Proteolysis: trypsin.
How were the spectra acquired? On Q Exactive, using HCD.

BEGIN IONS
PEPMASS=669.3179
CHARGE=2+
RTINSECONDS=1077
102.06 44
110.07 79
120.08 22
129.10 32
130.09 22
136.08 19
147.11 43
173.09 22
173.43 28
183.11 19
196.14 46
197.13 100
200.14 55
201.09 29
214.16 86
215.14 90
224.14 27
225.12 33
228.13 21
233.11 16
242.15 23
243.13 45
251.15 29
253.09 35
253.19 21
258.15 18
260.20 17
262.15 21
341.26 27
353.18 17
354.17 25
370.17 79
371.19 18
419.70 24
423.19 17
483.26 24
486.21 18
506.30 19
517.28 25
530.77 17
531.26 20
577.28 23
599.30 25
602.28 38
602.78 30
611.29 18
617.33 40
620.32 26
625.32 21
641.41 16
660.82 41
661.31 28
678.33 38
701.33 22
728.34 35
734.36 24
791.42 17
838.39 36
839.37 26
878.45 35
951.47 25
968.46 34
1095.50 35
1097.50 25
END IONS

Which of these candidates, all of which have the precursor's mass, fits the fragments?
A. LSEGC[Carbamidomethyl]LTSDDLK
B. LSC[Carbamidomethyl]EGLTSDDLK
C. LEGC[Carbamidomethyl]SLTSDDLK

Candidate C. b and y ions that find a matching peak: 5 for A, 5 for B and 8 for C.

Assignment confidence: 99%
Identified fragments: 102.06 [imm E], 129.10 [y1-18], 130.09 [y1-17], 147.11 [y1], 215.14 [a2], 225.12 [b2-18], 243.13 [b2], 260.20 [y2], 577.28 [y5], 661.31 [y6-17], 678.33 [y6], 791.42 [y7], 878.45 [y8], 1095.50 [y10]